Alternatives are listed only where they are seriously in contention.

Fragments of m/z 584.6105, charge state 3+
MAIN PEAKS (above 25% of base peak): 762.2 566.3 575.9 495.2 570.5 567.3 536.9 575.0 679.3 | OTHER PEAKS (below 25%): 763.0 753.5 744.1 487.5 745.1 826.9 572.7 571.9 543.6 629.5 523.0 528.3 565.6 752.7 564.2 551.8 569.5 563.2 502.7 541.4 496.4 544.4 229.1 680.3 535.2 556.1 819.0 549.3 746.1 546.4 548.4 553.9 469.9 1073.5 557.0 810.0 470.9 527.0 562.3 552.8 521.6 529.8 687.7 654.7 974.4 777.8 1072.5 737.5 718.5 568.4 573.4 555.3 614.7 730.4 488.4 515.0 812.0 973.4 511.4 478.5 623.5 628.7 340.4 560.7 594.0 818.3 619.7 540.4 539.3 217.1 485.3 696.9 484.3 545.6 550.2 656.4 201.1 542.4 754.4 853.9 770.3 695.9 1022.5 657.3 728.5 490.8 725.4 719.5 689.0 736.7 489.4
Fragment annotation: 495.2 is y5, 566.3 is y6 +A, 679.3 is y7 +L, 1022.5 is y10 +EDV, 762.2 is y14++, 826.9 is y15++ +E, 551.8 is y15+++, 229.1 is b2 +VE, 730.4 is b6, 974.4 is b8 +ED, 1073.5 is b9 +V, 536.9 is b9++, 629.5 is b11++ +LA, 549.3 is y6-NH3, 753.5 is y14-H2O++, 556.1 is b5-H2O, 528.3 is b9-H2O++, 201.1 is a2, 502.7 is y10-H2O++ or y14-H2O+++, 567.3 is y6 M+1, 680.3 is y7 M+1
Top hit: VESQ(+0.98)EREDVLAGM(+15.99)SGK
Confidence: likely, 75%
Also possible: VESQEREDVLAGM(+15.99)SGK with an M+1 precursor (long shot, 5%); anything else (long shot, 20%)
Precursor neutral mass: 1750.810 Da

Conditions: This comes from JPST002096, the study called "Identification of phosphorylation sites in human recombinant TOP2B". Sample: Homo sapiens. Sample conditions: strain: HEK293 (protein source); material: recombinant deubiquitinated TOP2B protein, gel band; treatment: none (ERK storage buffer); method: nano C18 LC-MS/MS, LTQ-Orbitrap Velos Pro, CID top-10. The peptides result from digestion with trypsin. Fragmentation | CID. Expect fragment mass errors of up to 0.5 m/z.